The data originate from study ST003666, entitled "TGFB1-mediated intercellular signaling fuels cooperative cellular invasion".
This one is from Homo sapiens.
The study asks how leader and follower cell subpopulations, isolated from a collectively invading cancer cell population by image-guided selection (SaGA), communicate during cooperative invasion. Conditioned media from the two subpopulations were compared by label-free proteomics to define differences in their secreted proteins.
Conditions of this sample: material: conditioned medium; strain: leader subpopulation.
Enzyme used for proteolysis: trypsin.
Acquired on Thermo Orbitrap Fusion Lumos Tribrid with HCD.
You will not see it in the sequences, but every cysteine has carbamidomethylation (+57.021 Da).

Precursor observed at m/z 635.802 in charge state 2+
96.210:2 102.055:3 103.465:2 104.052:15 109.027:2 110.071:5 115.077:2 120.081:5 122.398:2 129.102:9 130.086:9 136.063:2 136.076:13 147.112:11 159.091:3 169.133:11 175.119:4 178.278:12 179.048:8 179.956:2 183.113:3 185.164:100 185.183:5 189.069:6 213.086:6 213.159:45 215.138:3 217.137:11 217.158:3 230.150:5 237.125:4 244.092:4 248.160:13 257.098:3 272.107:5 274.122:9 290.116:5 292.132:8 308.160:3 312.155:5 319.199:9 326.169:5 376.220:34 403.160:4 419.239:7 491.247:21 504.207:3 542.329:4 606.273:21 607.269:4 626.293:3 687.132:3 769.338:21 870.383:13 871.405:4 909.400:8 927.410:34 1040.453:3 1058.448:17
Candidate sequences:
- VLMGTYDDGATK, 0.99
Modified residues: none
Formula: C54H87N13O20S
Theoretical neutral mass: 1269.5911 Da
Matched intensity: 72%
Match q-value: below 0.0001
Protein: Protein FAM3C (FAM3C, Q92520)
Taxon: Homo sapiens
Measured neutral mass: 1269.589 Da
Termini: one end was not made by the enzyme
Labelled peaks:
  185.16 a(2)
  213.16 b(2)
  376.22 y(4)
  927.41 y(9)
  769.34 y(7)
  606.27 y(6)
  491.25 y(5)
  1058.45 y(10)
  104.05 immonium M
  870.38 y(8)
  136.08 immonium Y
  248.16 y(2)
  147.11 y(1)
  130.09 y(1)-NH3
  129.10 y(1)-H2O
  319.20 y(3)
  909.40 y(9)-H2O
  189.07 internal MG
  230.15 y(2)-H2O
  290.12 internal MGT
  272.11 internal MGT-H2O
  244.09 internal DGA
  1040.45 y(10)-H2O